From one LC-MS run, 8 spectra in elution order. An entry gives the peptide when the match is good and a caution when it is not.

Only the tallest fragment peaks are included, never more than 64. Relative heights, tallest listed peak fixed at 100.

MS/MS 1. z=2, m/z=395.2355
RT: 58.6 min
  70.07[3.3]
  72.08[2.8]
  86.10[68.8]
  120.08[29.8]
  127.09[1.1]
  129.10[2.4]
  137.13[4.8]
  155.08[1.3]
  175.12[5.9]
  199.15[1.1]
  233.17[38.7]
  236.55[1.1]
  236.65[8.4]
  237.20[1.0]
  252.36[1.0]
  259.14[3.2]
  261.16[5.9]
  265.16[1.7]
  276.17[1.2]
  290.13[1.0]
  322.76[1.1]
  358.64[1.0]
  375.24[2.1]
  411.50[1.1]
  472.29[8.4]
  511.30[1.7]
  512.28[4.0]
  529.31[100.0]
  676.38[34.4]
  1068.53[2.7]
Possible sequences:
1. IFGPVTR: 0.99
Mods: none | Calculated mass: 788.4545 Da | Error: +2.5 ppm | Backbone bonds with an ion: 6 of 6 | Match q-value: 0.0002 | Source protein: Large ribosomal subunit protein uL14 (rplN, Q7CPL5)
Fragment matches: Imm-P 70.07; Imm-V 72.08; Imm-L/I 86.10; Imm-F 120.08; int. GP-CO 127.09; int. GP 155.08; y1 175.12; a2 233.17; y4^2 236.65; y2-NH3 259.14; b2 261.16; y5^2 265.16; y2 276.17; y3 375.24; y4 472.29; y5-H2O 511.30; y5-NH3 512.28; y5 529.31; y6 676.38

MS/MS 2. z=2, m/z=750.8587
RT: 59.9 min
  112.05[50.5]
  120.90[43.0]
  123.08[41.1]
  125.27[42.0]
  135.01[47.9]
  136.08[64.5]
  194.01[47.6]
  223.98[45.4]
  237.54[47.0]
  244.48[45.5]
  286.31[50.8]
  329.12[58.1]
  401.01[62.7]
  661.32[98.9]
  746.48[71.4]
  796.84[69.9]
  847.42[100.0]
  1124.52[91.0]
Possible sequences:
1. VGYGGGYSVTQEQR: 0.60
Fragment matches: Imm-Y 136.08; y5 661.32; y7 847.42; y10 1124.52

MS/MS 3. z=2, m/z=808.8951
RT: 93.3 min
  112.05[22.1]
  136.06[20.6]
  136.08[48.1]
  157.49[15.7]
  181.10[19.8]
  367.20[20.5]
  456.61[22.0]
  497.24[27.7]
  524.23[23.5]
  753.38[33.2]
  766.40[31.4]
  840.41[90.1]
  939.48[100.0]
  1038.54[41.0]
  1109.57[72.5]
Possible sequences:
1. TDYQAVVSGISEGYK: 0.90
Mods: none | Calculated mass: 1615.7730 Da | Error: +1.7 ppm | Backbone bonds with an ion: 6 of 14 | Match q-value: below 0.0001
Fragment matches: Imm-Y 136.08; y3 367.20; y7 753.38; y8 840.41; y9 939.48; y10 1038.54; y11 1109.57

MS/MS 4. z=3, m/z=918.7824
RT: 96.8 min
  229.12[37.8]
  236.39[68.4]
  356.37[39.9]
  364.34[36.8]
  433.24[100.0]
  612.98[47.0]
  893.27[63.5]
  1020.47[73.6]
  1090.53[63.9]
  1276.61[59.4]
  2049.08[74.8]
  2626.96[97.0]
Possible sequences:
1. LDEEAPHEVMLTIDASTGQNAVSQAK: 0.60
Fragment matches: b2 229.12; y4 433.24; b9 1020.47; y21-NH3^2 1090.53; y13 1276.61

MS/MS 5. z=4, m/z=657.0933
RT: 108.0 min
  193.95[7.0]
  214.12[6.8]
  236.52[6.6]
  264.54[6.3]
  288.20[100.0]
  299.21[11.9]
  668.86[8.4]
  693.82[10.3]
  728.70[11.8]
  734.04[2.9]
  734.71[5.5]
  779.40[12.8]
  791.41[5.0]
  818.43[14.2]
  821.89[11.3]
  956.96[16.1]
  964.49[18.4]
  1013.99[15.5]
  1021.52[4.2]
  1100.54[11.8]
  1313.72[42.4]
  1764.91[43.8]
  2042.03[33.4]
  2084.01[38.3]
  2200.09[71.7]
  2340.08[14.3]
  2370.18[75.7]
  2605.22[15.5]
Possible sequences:
1. VGVGLGTNYEEWLRQHVQGVDIR: 0.90
Mods: none | Calculated mass: 2624.3459 Da | Error: -0.7 ppm | Backbone bonds with an ion: 7 of 22 | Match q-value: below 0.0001
Fragment matches: int. GVG 214.12; y2 288.20; y18^3 734.04; b14-NH3^2 779.40; y13^2 818.43; y15^2 964.49; y16^2 1021.52; y18^2 1100.54; y14 1764.91; y16 2042.03; y18 2200.09; y20 2370.18

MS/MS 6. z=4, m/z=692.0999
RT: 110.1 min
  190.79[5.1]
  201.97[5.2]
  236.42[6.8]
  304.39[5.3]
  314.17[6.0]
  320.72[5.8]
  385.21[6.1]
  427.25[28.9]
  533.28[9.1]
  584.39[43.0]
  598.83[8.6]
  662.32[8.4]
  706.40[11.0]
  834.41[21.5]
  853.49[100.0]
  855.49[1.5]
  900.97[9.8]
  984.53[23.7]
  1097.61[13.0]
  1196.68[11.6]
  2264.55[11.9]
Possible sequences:
1. ATPHINAEMGDFADVVLMPGDPLRAK: 0.90
Mods: none | Calculated mass: 2764.3677 Da | Error: +1.0 ppm | Backbone bonds with an ion: 7 of 25 | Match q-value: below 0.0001
Fragment matches: int. DVV 314.17; y8^2 427.25; int. PHINA 533.28; y5 584.39; int. PHINAE 662.32; b8 834.41; y8 853.49; y17^2 900.97; y9 984.53; y10 1097.61; y11 1196.68

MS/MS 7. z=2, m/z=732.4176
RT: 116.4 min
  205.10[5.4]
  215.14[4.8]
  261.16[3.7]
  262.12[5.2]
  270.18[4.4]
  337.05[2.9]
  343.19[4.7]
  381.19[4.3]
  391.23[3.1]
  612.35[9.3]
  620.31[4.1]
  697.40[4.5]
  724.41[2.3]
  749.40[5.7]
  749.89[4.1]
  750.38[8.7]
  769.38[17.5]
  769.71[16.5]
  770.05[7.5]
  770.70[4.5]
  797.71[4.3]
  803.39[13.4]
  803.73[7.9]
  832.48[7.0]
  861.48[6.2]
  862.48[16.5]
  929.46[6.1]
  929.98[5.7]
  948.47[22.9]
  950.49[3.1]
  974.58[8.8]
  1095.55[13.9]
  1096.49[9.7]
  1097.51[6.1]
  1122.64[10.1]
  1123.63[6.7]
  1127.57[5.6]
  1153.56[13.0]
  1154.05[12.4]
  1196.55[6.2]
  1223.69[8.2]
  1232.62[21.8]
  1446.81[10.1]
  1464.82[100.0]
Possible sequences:
1. AGLTFLIDMIKNK: 0.90
Mods: none | Calculated mass: 1462.8218 Da | Error: -0.8 ppm | Backbone bonds with an ion: 4 of 12 | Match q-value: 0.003
Fragment matches: y2 261.16; b4 343.19; y7 861.48; y8 974.58

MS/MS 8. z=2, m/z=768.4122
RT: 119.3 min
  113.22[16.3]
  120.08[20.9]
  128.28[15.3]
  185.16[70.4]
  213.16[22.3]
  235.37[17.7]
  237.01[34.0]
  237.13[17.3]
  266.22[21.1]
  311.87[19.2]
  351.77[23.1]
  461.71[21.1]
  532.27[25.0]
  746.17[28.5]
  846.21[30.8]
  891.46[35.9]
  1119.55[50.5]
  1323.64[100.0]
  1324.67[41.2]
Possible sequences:
1. IVGFDIDLATALC[Carbamidomethyl]K: 0.90
Mods: carbamidomethylation on C13 | Calculated mass: 1534.8065 Da | Error: +2.2 ppm | Backbone bonds with an ion: 4 of 13 | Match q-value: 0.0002
Fragment matches: Imm-F 120.08; a2 185.16; b2 213.16; b5 532.27; y8 891.46; y10 1119.55; y12 1323.64

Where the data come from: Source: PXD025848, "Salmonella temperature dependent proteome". This one is from Salmonella enterica subsp. enterica serovar Typhimurium str. 14028S. Experimental condition: strain: 14028s (NCTC 12023); genotype: wild type; material: whole cell lysate; treatment: growth temperature 20 °C; medium: LB medium. Protease used: trypsin. Instrument = Q Exactive.